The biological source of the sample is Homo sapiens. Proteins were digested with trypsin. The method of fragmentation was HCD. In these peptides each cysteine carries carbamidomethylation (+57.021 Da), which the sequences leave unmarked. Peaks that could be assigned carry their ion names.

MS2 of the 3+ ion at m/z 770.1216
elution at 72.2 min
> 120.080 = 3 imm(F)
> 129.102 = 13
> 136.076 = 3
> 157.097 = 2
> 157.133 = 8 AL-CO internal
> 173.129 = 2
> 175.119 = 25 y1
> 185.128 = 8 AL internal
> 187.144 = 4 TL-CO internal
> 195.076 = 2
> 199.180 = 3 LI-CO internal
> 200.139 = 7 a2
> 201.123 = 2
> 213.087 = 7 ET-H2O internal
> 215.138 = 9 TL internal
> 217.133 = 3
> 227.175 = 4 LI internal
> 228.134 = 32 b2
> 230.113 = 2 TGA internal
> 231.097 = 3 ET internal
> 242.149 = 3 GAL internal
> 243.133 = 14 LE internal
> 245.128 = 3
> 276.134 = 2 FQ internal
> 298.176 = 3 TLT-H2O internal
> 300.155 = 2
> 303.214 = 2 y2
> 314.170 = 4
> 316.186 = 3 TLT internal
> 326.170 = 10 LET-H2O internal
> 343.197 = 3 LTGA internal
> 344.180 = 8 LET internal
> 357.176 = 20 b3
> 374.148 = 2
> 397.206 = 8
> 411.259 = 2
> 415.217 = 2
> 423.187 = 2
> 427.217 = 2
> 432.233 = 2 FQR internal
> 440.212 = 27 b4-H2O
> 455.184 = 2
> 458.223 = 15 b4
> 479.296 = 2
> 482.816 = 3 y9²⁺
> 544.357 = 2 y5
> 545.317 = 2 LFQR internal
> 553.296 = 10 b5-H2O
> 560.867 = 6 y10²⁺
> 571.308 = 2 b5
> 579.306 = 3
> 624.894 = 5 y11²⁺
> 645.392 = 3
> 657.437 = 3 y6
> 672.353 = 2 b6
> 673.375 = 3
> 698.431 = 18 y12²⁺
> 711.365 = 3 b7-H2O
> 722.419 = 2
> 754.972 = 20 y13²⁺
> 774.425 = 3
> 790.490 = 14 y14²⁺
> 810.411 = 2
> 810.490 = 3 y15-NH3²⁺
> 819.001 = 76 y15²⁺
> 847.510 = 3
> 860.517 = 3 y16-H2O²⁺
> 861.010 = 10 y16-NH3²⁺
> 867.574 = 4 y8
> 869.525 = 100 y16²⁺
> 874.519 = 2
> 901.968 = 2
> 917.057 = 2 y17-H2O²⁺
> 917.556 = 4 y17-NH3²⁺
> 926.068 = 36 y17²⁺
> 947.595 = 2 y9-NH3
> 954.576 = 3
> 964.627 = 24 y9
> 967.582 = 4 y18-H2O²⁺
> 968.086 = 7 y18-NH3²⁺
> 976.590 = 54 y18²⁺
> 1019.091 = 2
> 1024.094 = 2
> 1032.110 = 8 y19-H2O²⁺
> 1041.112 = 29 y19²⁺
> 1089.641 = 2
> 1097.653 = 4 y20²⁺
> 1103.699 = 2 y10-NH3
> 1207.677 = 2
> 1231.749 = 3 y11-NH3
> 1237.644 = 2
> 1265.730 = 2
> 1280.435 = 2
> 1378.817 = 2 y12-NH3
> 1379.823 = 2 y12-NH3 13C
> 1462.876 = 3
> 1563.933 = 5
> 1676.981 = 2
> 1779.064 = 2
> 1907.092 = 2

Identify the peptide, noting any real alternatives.
(+43.01)-ALETLTGALFQRPPLIAAVKR (99%)

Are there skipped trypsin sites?
It contains 1, located after K20.

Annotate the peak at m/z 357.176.
The peak at m/z 357.176 comes from b3, that is, the first 3 residues (ALE), charge 1+.